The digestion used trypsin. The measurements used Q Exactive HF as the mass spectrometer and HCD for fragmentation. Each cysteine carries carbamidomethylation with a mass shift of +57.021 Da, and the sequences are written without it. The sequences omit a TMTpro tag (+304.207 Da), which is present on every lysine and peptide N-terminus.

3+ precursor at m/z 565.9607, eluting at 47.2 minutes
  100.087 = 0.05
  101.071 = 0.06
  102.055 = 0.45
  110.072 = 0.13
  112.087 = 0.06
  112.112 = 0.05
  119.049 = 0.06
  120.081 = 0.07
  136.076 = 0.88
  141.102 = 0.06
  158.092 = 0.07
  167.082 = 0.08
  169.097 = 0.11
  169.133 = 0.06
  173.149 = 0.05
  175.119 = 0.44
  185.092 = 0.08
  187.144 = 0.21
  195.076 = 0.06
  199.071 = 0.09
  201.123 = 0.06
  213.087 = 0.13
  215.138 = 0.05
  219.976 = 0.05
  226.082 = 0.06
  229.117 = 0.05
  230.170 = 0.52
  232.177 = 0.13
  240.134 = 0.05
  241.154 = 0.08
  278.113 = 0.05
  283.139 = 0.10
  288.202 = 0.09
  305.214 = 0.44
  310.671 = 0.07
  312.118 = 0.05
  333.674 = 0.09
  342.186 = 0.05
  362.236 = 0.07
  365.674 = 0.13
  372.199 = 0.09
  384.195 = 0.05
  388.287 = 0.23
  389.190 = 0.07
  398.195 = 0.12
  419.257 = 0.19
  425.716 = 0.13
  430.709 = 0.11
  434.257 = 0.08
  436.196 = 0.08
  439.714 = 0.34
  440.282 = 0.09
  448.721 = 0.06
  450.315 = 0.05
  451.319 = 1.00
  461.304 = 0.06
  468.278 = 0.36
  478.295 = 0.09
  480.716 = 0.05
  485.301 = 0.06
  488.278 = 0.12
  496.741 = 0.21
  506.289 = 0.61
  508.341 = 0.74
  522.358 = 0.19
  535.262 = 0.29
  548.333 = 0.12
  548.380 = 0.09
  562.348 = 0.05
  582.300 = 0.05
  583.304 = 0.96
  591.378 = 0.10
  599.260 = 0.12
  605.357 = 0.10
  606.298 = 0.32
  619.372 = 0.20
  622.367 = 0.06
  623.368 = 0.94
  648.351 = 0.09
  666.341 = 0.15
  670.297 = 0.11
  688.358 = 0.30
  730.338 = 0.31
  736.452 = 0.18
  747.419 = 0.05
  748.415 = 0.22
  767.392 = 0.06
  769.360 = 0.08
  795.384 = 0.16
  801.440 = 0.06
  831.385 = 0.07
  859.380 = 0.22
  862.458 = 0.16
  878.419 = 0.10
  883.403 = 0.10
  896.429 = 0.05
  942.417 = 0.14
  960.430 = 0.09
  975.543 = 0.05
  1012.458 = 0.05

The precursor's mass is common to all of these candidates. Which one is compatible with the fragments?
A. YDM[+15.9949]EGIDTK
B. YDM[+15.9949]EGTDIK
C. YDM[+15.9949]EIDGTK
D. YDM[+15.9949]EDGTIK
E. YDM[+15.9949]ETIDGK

E, sequence YDM[+15.9949]ETIDGK.

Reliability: 90%
Labelled peaks:
ion	m/z
y1	451.319
b2	583.304
y3	623.368
imm(Y)	136.076
y2	508.341
imm(E)	102.055
tag ion	305.214
b1	468.278
y8-NH3 2+	606.298
b3	730.338
b4	859.380
y5 2+	419.257
y4	736.452
b4-CH4SO	795.384
b3-CH4SO	666.341
b5-H2O	942.417
y3-H2O	605.357
a1	440.282
b5	960.430
a4	831.385
b5-CH4SO	896.429